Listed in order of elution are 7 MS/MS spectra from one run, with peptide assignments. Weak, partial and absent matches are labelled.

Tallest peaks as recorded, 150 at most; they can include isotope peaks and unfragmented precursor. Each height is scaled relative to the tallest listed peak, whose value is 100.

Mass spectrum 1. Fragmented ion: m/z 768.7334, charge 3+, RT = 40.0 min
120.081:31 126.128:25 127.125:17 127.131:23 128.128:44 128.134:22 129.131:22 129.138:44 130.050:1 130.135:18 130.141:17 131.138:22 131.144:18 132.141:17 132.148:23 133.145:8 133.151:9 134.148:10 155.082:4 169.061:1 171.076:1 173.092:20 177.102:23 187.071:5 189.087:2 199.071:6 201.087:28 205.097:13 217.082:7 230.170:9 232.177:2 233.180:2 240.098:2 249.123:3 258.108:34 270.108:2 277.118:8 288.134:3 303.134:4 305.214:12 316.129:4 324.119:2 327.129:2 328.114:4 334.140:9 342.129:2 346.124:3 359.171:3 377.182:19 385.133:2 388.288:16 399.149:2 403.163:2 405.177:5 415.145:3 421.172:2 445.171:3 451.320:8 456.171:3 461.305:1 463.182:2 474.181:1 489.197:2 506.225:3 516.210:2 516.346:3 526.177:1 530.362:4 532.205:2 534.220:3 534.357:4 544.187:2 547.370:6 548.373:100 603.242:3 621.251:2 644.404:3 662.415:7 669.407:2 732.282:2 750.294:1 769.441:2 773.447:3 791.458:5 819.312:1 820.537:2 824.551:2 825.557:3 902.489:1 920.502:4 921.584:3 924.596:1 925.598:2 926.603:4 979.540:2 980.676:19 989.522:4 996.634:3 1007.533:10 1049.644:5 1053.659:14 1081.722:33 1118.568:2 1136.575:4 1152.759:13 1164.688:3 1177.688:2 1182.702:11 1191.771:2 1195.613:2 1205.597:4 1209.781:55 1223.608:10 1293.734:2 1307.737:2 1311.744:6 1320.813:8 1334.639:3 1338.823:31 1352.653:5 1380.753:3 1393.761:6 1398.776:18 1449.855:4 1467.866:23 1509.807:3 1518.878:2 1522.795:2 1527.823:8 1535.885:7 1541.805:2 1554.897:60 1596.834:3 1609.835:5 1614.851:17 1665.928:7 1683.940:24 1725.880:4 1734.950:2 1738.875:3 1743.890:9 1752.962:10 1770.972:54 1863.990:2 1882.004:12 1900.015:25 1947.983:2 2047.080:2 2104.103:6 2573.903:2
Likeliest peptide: AEGFESESEEGATK(+304.21)PK(+304.21)
Conf.: very strong, 99%
Monoisotopic mass: 2303.1778 Da; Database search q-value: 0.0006; Residues the ladder does not order: A1-E2
Annotation:
y1: 451.320
y2: 548.373
y3: 980.676
y4: 1081.722
y5: 1152.759
y6: 1209.781
y7: 1338.823
y8: 1467.866
y9: 1554.897
y10: 1683.940
y11: 1770.972
y12: 1900.015
y13: 2047.080
y14: 2104.103
b2: 201.087
b3: 258.108
b4: 405.177
b5: 534.220
b6: 621.251
b7: 750.294
y2-18: 530.362
y6-18: 1191.771
y7-18: 1320.813
y8-18: 1449.855
y10-18: 1665.928
y11-18: 1752.962
y12-18: 1882.004
b3-18: 240.098
b5-18: 516.210
b6-18: 603.242
b7-18: 732.282
b8-18: 819.312
a2: 173.092
a4: 377.182
a5: 506.225
internal EG-18: 169.061
internal GF-28: 177.102
internal EG: 187.071
internal ES-28: 189.087
internal ES-18: 199.071
internal GF: 205.097
internal ES: 217.082
internal FE-28: 249.123
internal FE: 277.118
internal EGF-18: 316.129
internal ESE-18: 328.114
internal EGF: 334.140
internal ESE: 346.124
internal GFES: 421.172
internal EGFE: 463.182
internal TK(+304.21)-18: 516.346
internal TK(+304.21): 534.357
internal GATK(+304.21): 662.415
immonium F: 120.081
whole tag: 305.214
reporter: 126.128
reporter: 127.125
reporter: 127.131
reporter: 128.128
reporter: 128.134
reporter: 129.131
reporter: 129.138
reporter: 130.135
reporter: 130.141
reporter: 131.138
reporter: 131.144
reporter: 132.141
reporter: 132.148
reporter: 133.145
reporter: 133.151
reporter: 134.148

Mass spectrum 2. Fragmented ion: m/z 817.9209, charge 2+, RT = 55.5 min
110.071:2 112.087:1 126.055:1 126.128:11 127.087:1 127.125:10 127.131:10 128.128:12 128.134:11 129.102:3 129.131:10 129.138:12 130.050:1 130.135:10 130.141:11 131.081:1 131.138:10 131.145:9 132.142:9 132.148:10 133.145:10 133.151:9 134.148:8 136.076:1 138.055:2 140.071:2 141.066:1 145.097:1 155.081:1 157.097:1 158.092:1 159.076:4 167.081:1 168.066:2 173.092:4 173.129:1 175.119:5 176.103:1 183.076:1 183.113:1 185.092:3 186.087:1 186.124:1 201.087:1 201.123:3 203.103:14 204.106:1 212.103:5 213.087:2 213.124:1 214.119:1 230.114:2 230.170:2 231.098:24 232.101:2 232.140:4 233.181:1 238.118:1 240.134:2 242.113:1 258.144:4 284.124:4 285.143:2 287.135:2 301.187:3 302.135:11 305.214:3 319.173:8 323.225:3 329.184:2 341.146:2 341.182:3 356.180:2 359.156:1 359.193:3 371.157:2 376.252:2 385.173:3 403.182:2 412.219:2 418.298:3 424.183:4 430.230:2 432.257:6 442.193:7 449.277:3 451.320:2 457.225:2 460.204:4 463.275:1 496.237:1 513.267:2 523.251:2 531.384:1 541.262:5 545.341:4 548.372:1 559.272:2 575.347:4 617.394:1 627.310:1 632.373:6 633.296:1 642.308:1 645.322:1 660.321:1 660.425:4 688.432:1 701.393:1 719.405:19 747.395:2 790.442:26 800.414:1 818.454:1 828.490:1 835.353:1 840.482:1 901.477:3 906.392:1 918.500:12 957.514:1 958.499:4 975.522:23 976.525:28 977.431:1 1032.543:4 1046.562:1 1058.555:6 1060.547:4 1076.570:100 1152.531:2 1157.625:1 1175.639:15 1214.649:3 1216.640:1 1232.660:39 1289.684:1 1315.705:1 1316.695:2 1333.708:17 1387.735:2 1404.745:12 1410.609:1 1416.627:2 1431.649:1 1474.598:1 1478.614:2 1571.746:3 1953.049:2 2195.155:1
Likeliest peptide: TEATGVTGQASSLLSGR
Conf.: very strong, 99%
Monoisotopic mass: 1633.8271 Da; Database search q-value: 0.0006; Residues the ladder does not order: T1-E2
Annotation:
y1: 175.119
y2: 232.140
y3: 319.173
y4: 432.257
y5: 545.341
y6: 632.373
y7: 719.405
y8: 790.442
y9: 918.500
y10: 975.522
y11: 1076.570
y12: 1175.639
y13: 1232.660
y14: 1333.708
y15: 1404.745
b2: 231.098
b3: 302.135
b4: 403.182
b5: 460.204
b6: 559.272
b7: 660.321
y1-17: 158.092
y7-18: 701.393
y9-17: 901.477
y10-18: 957.514
y10-17: 958.499
y11-18: 1058.555
y12-18: 1157.625
y13-18: 1214.649
y14-18: 1315.705
b2-18: 213.087
b3-18: 284.124
b4-18: 385.173
b5-18: 442.193
b6-18: 541.262
b7-18: 642.308
a2: 203.103
internal GV-28: 129.102
internal TG-28: 131.081
internal TG-18: 141.066
internal AT-28: 145.097
internal AT-18: 155.081
internal GV: 157.097
internal TG: 159.076
internal AT: 173.092
internal VT-28: 173.129
internal EA-18: 183.076
internal VT-18: 183.113
internal GQ: 186.087
internal EA: 201.087
internal VT: 201.123
internal ATG-18: 212.103
internal ATG: 230.114
internal TGV-18: 240.134
internal TGV: 258.144
internal TGQ: 287.135
internal ATGV: 329.184
internal EATG: 359.156
internal TGVT: 359.193
immonium R-17: 112.087
reporter: 126.128
reporter: 127.125
reporter: 127.131
reporter: 128.128
reporter: 128.134
reporter: 129.131
reporter: 129.138
reporter: 130.135
reporter: 130.141
reporter: 131.138
reporter: 131.145
reporter: 132.142
reporter: 132.148
reporter: 133.145
reporter: 133.151
reporter: 134.148
a2 M+1: 204.106
b2 M+1: 232.101
y10 M+1: 976.525

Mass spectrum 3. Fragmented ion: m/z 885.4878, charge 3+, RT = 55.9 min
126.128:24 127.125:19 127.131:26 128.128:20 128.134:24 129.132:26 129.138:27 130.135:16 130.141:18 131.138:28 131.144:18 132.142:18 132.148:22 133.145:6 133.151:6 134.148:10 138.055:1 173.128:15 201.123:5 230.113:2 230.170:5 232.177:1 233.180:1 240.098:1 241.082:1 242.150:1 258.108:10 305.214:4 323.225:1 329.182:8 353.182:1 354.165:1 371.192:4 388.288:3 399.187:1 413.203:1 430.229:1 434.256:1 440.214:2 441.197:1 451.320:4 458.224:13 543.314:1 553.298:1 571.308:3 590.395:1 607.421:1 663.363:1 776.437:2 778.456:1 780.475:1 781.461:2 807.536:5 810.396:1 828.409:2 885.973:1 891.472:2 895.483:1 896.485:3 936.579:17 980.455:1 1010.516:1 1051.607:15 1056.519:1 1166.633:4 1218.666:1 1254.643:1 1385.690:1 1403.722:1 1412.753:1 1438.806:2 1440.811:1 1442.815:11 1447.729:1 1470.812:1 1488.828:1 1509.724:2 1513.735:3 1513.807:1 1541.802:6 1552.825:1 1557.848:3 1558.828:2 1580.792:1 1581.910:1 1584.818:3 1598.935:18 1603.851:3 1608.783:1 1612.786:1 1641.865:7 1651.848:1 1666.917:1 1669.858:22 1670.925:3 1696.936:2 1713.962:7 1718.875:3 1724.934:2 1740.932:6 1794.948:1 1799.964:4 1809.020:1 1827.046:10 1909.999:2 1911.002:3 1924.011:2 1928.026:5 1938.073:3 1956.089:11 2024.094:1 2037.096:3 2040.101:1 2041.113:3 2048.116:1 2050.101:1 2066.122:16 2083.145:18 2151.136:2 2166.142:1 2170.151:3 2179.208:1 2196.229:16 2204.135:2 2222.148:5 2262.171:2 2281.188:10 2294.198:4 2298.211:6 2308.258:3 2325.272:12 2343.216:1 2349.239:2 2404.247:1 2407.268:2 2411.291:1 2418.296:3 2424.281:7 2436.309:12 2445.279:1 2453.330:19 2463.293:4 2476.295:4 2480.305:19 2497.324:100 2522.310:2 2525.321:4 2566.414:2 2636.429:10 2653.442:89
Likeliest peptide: SIQEIQELDK(+304.21)DDESLRK(+304.21)
Conf.: very strong, 99%
Monoisotopic mass: 2653.4420 Da; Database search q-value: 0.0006; Residues the ladder does not order: S1-I2, S14-L15
Annotation:
y1: 451.320
y2: 607.421
y4: 807.536
y5: 936.579
y6: 1051.607
y7: 1166.633
y8: 1598.935
y9: 1713.962
y10: 1827.046
y11: 1956.089
b2: 201.123
b3: 329.182
b4: 458.224
b5: 571.308
b7: 828.409
b9: 1056.519
b10: 1488.828
b11: 1603.851
b12: 1718.875
b16: 2204.135
y2-17: 590.395
y8-17: 1581.910
y9-17: 1696.936
y10-18: 1809.020
y11-18: 1938.073
y12-18: 2066.122
y13-18: 2179.208
y14-18: 2308.258
y15-18: 2436.309
y15-18^2: 1218.666
b4-18: 440.214
b4-17: 441.197
b5-18: 553.298
b7-18: 810.396
b10-18: 1470.812
a2: 173.128
a4: 430.229
a5: 543.314
internal IQE-18: 353.182
internal IQE: 371.192
internal DK(+304.21)D: 663.363
whole tag: 305.214
reporter: 126.128
reporter: 127.125
reporter: 127.131
reporter: 128.128
reporter: 128.134
reporter: 129.132
reporter: 129.138
reporter: 130.135
reporter: 130.141
reporter: 131.138
reporter: 131.144
reporter: 132.142
reporter: 132.148
reporter: 133.145
reporter: 133.151
reporter: 134.148

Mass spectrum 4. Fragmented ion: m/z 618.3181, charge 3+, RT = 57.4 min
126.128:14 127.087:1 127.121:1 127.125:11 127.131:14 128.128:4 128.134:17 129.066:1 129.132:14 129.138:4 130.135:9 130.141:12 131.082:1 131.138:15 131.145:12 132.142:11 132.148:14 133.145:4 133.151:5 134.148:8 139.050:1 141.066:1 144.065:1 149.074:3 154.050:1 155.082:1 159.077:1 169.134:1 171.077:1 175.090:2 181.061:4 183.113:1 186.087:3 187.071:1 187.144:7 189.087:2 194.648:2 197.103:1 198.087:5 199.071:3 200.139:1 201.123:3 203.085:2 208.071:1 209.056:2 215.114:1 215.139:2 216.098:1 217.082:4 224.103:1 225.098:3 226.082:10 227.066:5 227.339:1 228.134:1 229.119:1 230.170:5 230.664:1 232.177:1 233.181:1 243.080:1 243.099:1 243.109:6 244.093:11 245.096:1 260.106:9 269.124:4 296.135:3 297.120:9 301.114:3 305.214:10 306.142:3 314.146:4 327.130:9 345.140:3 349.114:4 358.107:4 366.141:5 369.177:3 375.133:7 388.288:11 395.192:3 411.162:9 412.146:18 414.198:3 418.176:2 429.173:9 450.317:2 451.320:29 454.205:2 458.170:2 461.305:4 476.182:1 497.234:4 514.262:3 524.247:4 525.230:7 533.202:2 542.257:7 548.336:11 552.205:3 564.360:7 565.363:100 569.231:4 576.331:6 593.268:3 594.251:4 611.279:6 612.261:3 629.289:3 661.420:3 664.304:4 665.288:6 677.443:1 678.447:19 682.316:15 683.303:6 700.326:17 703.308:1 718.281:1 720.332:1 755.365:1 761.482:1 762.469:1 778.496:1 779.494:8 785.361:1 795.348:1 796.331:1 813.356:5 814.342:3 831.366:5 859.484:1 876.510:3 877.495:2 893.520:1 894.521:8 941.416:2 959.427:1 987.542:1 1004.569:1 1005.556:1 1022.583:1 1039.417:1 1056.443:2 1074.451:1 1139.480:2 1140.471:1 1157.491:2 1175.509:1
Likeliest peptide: QNADISAMQDTINK(+304.21)
Conf.: very strong, 99%
Monoisotopic mass: 1851.9321 Da; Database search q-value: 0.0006; Residues the ladder does not order: Q1-N2
Annotation:
y1: 451.320
y2: 565.363
y3: 678.447
y4: 779.494
y5: 894.521
y6: 1022.583
b2: 243.109
b3: 314.146
b4: 429.173
b5: 542.257
b6: 629.289
b7: 700.326
b8: 831.366
b9: 959.427
b10: 1074.451
b11: 1175.509
y2-17: 548.336
y3-17: 661.420
y4-18: 761.482
y4-17: 762.469
y5-18: 876.510
y5-17: 877.495
y6-18: 1004.569
y6-17: 1005.556
b2-18: 225.098
b2-17: 226.082
b3-18: 296.135
b3-17: 297.120
b4-18: 411.162
b4-17: 412.146
b5-18: 524.247
b5-17: 525.230
b6-18: 611.279
b6-17: 612.261
b7-18: 682.316
b7-17: 683.303
b8-18: 813.356
b8-17: 814.342
b9-18: 941.416
b10-18: 1056.443
b11-18: 1157.491
a2: 215.114
a5: 514.262
internal SA-28: 131.082
internal SA-18: 141.066
internal SA: 159.077
internal AM-28: 175.090
internal IS-18: 183.113
internal NA: 186.087
internal AD: 187.071
internal TI-28: 187.144
internal DT-28: 189.087
internal DT-18: 199.071
internal IN-28: 200.139
internal IS: 201.123
internal AM: 203.085
internal TI: 215.139
internal QD-28: 216.098
internal DT: 217.082
internal IN: 228.134
internal DI: 229.119
internal QD: 244.093
internal MQ: 260.106
internal NAD: 301.114
internal QDT-18: 327.130
internal QDT: 345.140
internal MQD: 375.133
internal NADI: 414.198
internal SAMQ: 418.176
internal MQDT: 476.182
whole tag: 305.214
reporter: 126.128
reporter: 127.121
reporter: 127.125
reporter: 127.131
reporter: 128.128
reporter: 128.134
reporter: 129.132
reporter: 129.138
reporter: 130.135
reporter: 130.141
reporter: 131.138
reporter: 131.145
reporter: 132.142
reporter: 132.148
reporter: 133.145
reporter: 133.151
reporter: 134.148
internal QD M+1: 245.096

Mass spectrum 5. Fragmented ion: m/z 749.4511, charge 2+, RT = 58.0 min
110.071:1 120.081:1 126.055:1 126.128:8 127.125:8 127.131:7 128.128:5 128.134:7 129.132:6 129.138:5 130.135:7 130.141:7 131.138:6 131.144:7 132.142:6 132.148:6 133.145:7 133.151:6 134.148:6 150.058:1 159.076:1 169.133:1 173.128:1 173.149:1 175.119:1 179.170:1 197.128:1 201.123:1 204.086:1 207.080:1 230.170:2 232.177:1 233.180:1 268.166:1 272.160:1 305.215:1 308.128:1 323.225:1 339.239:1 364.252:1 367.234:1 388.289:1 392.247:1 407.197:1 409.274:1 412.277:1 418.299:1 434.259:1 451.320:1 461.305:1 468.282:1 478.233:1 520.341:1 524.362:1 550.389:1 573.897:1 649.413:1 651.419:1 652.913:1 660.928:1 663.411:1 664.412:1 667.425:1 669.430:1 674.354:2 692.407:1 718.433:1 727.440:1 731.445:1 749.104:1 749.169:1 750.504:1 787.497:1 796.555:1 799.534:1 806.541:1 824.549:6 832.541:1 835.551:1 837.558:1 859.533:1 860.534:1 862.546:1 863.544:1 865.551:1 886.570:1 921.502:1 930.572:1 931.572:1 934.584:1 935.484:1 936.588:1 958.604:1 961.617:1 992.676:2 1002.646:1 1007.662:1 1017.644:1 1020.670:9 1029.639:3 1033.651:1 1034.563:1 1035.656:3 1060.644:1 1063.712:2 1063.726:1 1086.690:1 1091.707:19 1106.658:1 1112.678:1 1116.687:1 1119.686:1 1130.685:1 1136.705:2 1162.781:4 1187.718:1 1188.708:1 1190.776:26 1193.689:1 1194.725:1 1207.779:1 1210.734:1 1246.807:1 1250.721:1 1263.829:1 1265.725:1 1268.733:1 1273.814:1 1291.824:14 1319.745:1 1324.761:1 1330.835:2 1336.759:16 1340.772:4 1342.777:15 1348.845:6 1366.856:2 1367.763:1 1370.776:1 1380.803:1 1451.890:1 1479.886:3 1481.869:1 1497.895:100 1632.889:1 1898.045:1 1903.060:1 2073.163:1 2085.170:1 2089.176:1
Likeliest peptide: (+304.21)-SK(+304.21)PVAVTGM
Conf.: very strong, 99%
Monoisotopic mass: 1496.8882 Da; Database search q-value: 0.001; Cleavage: one end was not made by the enzyme; Residues the ladder does not order: P3-V4
Annotation:
y1: 150.058
y2: 207.080
y3: 308.128
y4: 407.197
y5: 478.233
y7: 674.354
y8: 1106.658
b1: 392.247
b2: 824.549
b4: 1020.670
b5: 1091.707
b6: 1190.776
b7: 1291.824
b8: 1348.845
b2-18: 806.541
b7-18: 1273.814
b8-18: 1330.835
a1: 364.252
a2: 796.555
a4: 992.676
a5: 1063.712
a6: 1162.781
a7: 1263.829
prec: 1497.895
internal PVA: 268.166
internal AVT: 272.160
internal PVAV: 367.234
internal PVAVT: 468.282
whole tag: 305.215
reporter: 126.128
reporter: 127.125
reporter: 127.131
reporter: 128.128
reporter: 128.134
reporter: 129.132
reporter: 129.138
reporter: 130.135
reporter: 130.141
reporter: 131.138
reporter: 131.144
reporter: 132.142
reporter: 132.148
reporter: 133.145
reporter: 133.151
reporter: 134.148

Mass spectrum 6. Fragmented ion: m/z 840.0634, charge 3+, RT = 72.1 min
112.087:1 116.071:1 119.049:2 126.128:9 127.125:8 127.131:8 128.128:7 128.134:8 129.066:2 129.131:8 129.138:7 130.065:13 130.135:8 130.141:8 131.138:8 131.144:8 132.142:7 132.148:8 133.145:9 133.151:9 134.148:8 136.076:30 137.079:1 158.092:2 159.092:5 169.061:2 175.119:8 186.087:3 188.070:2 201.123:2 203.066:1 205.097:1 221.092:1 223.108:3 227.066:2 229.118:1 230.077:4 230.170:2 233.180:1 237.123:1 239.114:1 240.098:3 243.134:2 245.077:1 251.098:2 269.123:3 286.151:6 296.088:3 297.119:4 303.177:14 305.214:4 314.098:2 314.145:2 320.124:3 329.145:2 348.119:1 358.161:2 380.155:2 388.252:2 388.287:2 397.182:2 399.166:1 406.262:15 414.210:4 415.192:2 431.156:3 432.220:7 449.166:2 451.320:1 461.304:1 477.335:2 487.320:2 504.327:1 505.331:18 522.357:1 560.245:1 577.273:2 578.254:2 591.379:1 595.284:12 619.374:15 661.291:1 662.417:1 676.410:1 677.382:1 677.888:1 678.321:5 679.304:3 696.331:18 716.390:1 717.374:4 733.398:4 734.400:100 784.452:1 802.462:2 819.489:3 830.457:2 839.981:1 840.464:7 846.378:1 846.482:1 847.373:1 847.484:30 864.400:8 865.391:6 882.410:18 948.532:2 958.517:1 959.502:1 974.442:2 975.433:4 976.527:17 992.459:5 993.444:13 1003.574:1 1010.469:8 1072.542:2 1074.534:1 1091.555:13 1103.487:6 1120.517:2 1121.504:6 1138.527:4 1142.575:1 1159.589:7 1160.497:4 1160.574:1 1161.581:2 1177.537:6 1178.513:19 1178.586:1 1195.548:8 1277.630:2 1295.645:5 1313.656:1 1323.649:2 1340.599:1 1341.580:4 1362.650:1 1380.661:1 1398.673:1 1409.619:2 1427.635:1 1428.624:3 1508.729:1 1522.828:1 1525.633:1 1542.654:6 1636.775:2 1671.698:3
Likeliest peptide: (+304.21)-TVNDLEDS(-18.01)YGQQWTYEQR
Conf.: strong, 85%
Other possibilities: something else (very weak, 15%)
Monoisotopic mass: 2517.1733 Da; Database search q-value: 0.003; Residues the ladder does not order: none
Annotation:
y1: 175.119
y2: 303.177
y3: 432.220
y4: 595.284
y5: 696.331
y6: 882.410
y7: 1010.469
y8: 1138.527
y9: 1195.548
y11: 1427.635
y12: 1542.654
y13: 1671.698
b1: 406.262
b2: 505.331
b3: 619.374
b4: 734.400
b5: 847.484
b6: 976.527
b7: 1091.555
b8: 1160.574
b9: 1323.649
b10: 1380.661
b11: 1508.729
b12: 1636.775
y1-17: 158.092
y2-17: 286.151
y3-18: 414.210
y3-17: 415.192
y4-18: 577.273
y4-17: 578.254
y5-18: 678.321
y5-17: 679.304
y6-18: 864.400
y6-17: 865.391
y7-18: 992.459
y7-17: 993.444
y8-18: 1120.517
y8-17: 1121.504
y9-18: 1177.537
y9-17: 1178.513
y10-18: 1340.599
y10-17: 1341.580
y11-18: 1409.619
y12-17: 1525.633
b2-18: 487.320
b4-18: 716.390
b4-17: 717.374
b5-17: 830.457
b6-18: 958.517
b6-17: 959.502
b7-17: 1074.534
b8-18: 1142.575
b10-18: 1362.650
a2: 477.335
a3: 591.379
a5: 819.489
a6: 948.532
a9: 1295.645
internal GQ: 186.087
internal DL-28: 201.123
internal YG: 221.092
internal ED-18: 227.066
internal DL: 229.118
internal ND: 230.077
internal LE: 243.134
internal ED: 245.077
internal EDS(-18.01)-18: 296.088
internal EDS(-18.01): 314.098
internal GQQ: 314.145
internal VND: 329.145
internal DS(-18.01)Y: 348.119
internal DLE: 358.161
immonium R-17: 112.087
immonium Y: 136.076
immonium W: 159.092
whole tag: 305.214
reporter: 126.128
reporter: 127.125
reporter: 127.131
reporter: 128.128
reporter: 128.134
reporter: 129.131
reporter: 129.138
reporter: 130.135
reporter: 130.141
reporter: 131.138
reporter: 131.144
reporter: 132.142
reporter: 132.148
reporter: 133.145
reporter: 133.151
reporter: 134.148
immonium Y M+1: 137.079
b8 M+1: 1161.581

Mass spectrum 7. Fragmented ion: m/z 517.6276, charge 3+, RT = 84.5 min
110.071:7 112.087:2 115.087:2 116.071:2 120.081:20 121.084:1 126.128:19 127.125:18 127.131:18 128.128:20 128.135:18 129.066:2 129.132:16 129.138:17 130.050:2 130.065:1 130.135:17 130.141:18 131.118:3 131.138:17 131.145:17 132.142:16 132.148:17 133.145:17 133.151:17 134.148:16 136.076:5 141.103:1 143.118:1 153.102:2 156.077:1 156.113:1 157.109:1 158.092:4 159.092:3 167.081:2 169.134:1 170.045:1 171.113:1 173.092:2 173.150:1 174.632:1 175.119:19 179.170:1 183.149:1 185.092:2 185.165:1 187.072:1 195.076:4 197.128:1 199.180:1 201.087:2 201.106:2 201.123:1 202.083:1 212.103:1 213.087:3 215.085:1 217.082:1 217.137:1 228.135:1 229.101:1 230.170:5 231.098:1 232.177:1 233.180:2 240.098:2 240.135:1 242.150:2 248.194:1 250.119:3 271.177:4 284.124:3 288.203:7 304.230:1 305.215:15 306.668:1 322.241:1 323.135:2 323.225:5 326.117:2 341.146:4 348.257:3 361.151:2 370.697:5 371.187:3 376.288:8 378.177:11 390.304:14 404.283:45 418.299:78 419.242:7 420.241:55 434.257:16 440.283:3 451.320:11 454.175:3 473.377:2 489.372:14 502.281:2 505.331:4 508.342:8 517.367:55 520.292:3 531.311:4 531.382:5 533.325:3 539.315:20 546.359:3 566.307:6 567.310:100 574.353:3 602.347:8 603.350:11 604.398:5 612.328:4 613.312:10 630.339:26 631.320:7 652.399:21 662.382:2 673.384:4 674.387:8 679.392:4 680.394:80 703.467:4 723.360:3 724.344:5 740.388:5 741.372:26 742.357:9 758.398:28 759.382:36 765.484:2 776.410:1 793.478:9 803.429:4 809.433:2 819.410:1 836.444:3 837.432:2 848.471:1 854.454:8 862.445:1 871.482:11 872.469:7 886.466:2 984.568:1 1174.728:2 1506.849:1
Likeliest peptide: (+304.21)-DFLLQQT(-18.01)MLR
Conf.: moderate, 80%
Other possibilities: something else (very weak, 20%)
Annotation:
y1: 175.119
y2: 288.203
y3: 419.242
y4: 502.281
y5: 630.339
y6: 758.398
y7: 871.482
y8: 984.568
b1: 420.241
b2: 567.310
b3: 680.394
b4: 793.478
y1-18: 157.109
y1-17: 158.092
y2-17: 271.177
y5-18: 612.328
y5-17: 613.312
y5-18^2: 306.668
y6-18: 740.388
y6-17: 741.372
y6-18^2: 370.697
y6-17^2: 371.187
y7-17: 854.454
b3-18: 662.382
a2: 539.315
a3: 652.399
a4: 765.484
internal QT(-18.01): 212.103
internal T(-18.01)M: 215.085
internal LQ: 242.150
immonium R-17: 112.087
immonium F: 120.081
whole tag: 305.215
reporter: 126.128
reporter: 127.125
reporter: 127.131
reporter: 128.128
reporter: 128.135
reporter: 129.132
reporter: 129.138
reporter: 130.135
reporter: 130.141
reporter: 131.138
reporter: 131.145
reporter: 132.142
reporter: 132.148
reporter: 133.145
reporter: 133.151
reporter: 134.148
immonium F M+1: 121.084

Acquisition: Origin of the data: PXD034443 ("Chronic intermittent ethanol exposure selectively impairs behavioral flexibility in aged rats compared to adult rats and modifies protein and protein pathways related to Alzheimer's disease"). The sample under study is from Rattus norvegicus. The sample: material: hippocampus; time: young adult (8 weeks old at start); tmt mix: ethanol gavage and water gavage rats; fraction: 12. Digestion of the proteins employed trypsin. What were the spectra measured on? Q Exactive HF.